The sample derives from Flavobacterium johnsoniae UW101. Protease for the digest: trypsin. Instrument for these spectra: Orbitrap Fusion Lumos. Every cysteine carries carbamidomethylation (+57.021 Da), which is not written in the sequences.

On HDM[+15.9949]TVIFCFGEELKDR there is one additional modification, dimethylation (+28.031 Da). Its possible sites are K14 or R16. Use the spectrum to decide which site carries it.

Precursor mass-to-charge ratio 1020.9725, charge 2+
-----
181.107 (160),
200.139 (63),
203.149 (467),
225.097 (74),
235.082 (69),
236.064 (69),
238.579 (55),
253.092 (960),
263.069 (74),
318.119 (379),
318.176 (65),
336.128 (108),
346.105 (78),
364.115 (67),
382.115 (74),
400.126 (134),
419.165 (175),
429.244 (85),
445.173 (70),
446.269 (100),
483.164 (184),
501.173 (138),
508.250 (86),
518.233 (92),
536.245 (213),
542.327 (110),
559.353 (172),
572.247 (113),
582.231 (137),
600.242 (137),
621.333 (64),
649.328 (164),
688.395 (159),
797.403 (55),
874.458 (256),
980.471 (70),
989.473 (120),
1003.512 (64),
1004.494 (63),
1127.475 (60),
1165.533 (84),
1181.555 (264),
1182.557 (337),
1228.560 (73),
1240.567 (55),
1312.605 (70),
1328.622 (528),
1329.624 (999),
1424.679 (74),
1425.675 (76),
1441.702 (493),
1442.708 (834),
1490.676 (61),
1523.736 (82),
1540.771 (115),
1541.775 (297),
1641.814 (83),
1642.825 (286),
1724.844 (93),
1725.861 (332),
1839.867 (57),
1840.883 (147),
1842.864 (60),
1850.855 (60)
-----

R16 is the site: HDM[+15.9949]TVIFCFGEELKDR[+28.0313]. The modification must be on R16, not on K14, to fit y1 at 203.149 and y2 at 318.176.

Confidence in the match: 0.90
Assigned peaks: 203.149 y1; 225.097 a2; 235.082 b2-H2O; 253.092 b2; 263.069 internal DM[+15.9949]; 318.176 y2; 336.128 b3-CH4SO; 346.105 internal DM[+15.9949]T-H2O; 364.115 internal DM[+15.9949]T; 382.115 b3-H2O; 400.126 b3; 429.244 y3-NH3; 446.269 y3; 483.164 b4-H2O; 501.173 b4; 536.245 b5-CH4SO; 542.327 y4-NH3; 559.353 y4; 572.247 a5; 582.231 b5-H2O; 600.242 b5; 649.328 b6-CH4SO; 688.395 y5; 874.458 y7; 1003.512 y8-H2O; 1004.494 y8-NH3; 1181.555 y9; 1182.557 y9 iso1; 1328.622 y10; 1424.679 y11-NH3; 1425.675 y11-NH3 iso1; 1441.702 y11; 1442.708 y11 iso1; 1523.736 y12-NH3; 1540.771 y12; 1641.814 y13